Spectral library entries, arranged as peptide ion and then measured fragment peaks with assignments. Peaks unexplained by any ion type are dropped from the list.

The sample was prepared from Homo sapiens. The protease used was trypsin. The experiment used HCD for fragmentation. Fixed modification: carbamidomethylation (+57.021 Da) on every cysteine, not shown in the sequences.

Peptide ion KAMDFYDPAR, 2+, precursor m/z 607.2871
  343.212/10000 = y3+
  1014.442/6389 = y8+
  1085.480/5759 = y9+
  768.369/4125 = y6+
  883.400/3713 = y7+
  871.370/3205 = b7+
  175.120/2190 = y1+
  621.298/2093 = y5+
  183.114/1652 = b2-NH3+
Confidence in the match: 99%

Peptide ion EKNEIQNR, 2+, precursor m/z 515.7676
  773.396/10000 = y6+
  659.354/3538 = y5+
  530.308/3108 = y4+
  240.136/2634 = b2-H2O+
  417.223/2208 = y3+
  506.767/1694 = parent-H2O++
  756.369/1075 = y6-NH3+
  451.247/942 = y7++
  175.121/823 = y1+
  289.165/715 = y2+
  258.147/465 = b2+
  372.186/439 = b3+
  244.097/408 = NE internal
Confidence in the match: 99%

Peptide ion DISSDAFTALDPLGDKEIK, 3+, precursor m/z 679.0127
  201.125/10000 = a2+
  899.526/6606 = y8+
  1014.554/2175 = y9+
  903.965/1804 = y17++
  1127.639/1565 = y10+
  1299.722/1553 = y12+
  1198.675/1538 = y11+
  229.120/1342 = b2+
  361.138/850 = SSDA internal
  290.101/824 = SSD internal
  689.389/774 = y6+
  517.338/594 = y4+
  723.899/547 = y13++
  450.268/476 = y8++
  1446.794/454 = y13+
  650.368/432 = y12++
  260.199/378 = y2+
  640.333/365 = PLGDKE internal
  759.421/314 = y14++
  881.514/298 = y8-H2O+
  511.290/293 = PLGDK internal
  272.090/279 = SSD-H2O internal
  274.106/275 = SDA internal
  298.141/269 = b3-H2O+
  401.206/265 = TALD internal
  802.472/259 = y7+
  860.450/248 = y16++
  996.538/247 = y9-H2O+
  316.152/242 = b3+
  334.143/229 = DAF internal
  632.369/208 = y5+
  249.126/195 = FT internal
  175.073/195 = SS internal
  173.093/188 = TA internal
  371.230/178 = y3-H2O+
  816.931/171 = y15++
  851.451/168 = y16-H2O++
Confidence in the match: 99%

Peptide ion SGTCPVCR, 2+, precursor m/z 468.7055
  531.274/10000 = y4+
  691.305/2603 = y5+
  133.044/1015 = C(cam) immonium
  335.151/731 = y2+
  175.120/610 = y1+
  792.353/590 = y6+
  434.220/569 = y3+
  318.124/565 = y2-NH3+
  228.098/482 = b3-H2O+
  346.156/469 = y5++
  266.141/396 = y4++
  674.284/384 = y5-NH3+
  262.087/344 = TC internal
  357.160/325 = CPV internal
  246.109/324 = b3+
  145.061/323 = b2+
  514.245/289 = y4-NH3+
  388.130/282 = b4-H2O+
  416.185/266 = y7-H2O++
  234.090/199 = TC-CO internal
  849.380/180 = y7+
  117.066/169 = a2+
  159.076/144 = GT internal
Confidence in the match: 99%